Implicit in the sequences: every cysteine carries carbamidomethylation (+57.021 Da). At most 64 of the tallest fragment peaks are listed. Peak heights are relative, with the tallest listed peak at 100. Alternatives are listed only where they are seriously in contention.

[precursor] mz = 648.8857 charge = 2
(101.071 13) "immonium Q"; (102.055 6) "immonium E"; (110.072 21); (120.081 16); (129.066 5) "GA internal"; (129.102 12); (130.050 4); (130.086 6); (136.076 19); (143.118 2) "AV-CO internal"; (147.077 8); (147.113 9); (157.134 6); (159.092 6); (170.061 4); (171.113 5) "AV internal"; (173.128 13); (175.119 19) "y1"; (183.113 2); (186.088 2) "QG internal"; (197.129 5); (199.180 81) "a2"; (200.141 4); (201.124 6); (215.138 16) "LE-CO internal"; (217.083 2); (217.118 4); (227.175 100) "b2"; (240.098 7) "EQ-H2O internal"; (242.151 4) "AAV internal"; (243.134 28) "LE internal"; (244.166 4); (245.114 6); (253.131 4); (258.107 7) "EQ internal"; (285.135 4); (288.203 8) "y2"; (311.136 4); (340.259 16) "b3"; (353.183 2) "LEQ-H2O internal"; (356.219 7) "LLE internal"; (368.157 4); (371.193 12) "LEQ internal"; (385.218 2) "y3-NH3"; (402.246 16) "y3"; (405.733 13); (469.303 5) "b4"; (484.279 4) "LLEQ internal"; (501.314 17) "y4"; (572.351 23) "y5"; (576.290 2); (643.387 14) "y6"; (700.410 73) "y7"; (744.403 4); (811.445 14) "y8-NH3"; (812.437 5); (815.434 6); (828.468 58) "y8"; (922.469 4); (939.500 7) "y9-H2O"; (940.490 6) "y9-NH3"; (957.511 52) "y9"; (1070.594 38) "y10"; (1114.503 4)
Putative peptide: LLLEQGAAVNLR
Match probability: 99%
PTMs: none
Monoisotopic mass: 1295.7561 Da
Cleavages seen: 10 of 11
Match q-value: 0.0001
Source protein: Ankyrin repeat domain-containing protein 63 (Ankrd63, A2ARS0)
Neutral mass: 1295.757 Da

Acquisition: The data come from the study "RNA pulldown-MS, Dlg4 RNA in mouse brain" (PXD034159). Species: Mus musculus. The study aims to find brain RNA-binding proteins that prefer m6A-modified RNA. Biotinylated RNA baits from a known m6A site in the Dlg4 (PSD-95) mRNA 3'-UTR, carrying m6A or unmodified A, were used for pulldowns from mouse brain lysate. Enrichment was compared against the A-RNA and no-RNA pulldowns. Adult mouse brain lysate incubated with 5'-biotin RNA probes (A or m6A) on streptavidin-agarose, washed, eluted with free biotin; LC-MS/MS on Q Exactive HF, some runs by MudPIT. Recorded for this sample: material: brain lysate; extract: RNA pulldown eluate (biotin elution). Protease for the digest: trypsin. MS instrument: Q Exactive HF.